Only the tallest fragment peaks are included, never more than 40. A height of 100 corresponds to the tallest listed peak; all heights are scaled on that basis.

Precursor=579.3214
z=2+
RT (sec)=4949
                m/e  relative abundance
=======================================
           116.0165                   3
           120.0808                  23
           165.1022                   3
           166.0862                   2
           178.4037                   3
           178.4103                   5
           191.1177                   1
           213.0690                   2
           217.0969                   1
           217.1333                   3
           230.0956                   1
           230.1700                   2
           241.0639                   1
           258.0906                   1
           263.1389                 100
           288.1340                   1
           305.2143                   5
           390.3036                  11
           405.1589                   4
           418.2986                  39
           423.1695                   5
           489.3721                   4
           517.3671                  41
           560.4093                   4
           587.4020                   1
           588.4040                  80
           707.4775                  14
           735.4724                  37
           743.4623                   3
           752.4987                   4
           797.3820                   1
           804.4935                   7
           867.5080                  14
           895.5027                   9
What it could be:
  [TMTpro]-LVAFC[Carbamidomethyl]PF: 0.99
Formula: C50[13C]7H85N9[15N]2O12S; Theoretical neutral mass: 1156.6275 Da; Error: +0.6 ppm; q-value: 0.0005; From protein: Nucleolar protein 56 (NOP56, O00567); Residues: 48-54; Measured neutral mass: 1156.628 Da
Peak identities: imm. F at 120.0808, y1 at 166.0862, C[Carbamidomethyl]P-28 internal at 230.0956, C[Carbamidomethyl]P internal at 258.0906, y2 at 263.1389, cleaved tag at 305.2143, a1 at 390.3036, y3-18 at 405.1589, b1 at 418.2986, y3 at 423.1695, a2 at 489.3721, b2 at 517.3671, a3 at 560.4093, b3 at 588.4040, a4 at 707.4775, b4 at 735.4724, a5 at 867.5080, b5 at 895.5027

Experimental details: Biological source: Homo sapiens. The protease here was trypsin. Spectra from Orbitrap Fusion Lumos, fragmentation method HCD.